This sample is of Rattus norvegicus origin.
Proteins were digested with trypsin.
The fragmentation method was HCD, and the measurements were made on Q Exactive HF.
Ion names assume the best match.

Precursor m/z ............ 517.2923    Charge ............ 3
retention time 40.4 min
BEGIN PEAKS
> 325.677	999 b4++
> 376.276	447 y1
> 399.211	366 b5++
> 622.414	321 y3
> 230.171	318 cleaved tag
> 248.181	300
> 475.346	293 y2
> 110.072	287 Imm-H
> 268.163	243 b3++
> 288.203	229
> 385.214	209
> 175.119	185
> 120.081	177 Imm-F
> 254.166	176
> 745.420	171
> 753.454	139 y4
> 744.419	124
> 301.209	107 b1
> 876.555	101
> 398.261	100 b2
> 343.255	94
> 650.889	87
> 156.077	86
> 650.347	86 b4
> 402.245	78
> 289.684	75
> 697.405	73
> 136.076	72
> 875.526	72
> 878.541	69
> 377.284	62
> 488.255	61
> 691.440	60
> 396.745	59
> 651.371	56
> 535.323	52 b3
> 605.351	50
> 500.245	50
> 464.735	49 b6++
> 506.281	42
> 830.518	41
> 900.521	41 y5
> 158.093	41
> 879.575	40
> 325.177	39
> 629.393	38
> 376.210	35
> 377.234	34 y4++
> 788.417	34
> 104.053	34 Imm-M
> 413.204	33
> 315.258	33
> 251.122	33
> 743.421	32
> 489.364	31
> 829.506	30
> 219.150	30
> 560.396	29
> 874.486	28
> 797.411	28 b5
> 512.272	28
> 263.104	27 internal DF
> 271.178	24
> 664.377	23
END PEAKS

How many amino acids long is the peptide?
Peptide length = 9 residues.

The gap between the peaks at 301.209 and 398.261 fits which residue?
Spacing 97.052 -> proline (P), residue mass 97.053.

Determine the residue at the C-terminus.
Lysine [K].

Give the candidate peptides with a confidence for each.
[TMT6plex]-APHDFMFVK[TMT6plex]
Confidence in the match: secure
Other contenders: -

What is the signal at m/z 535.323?
m/z: 535.323 | Ion: b3 | Description: the first 3 residues (APH), charge 1+

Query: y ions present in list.
y1, y2, y3, y4 and y5.

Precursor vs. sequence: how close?
From the calculated m/z, 517.2916, an error of +1.4 ppm follows.

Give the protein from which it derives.
dipeptidyl-peptidase IV (Dpp8, A6J5D8), residues 73 to 81.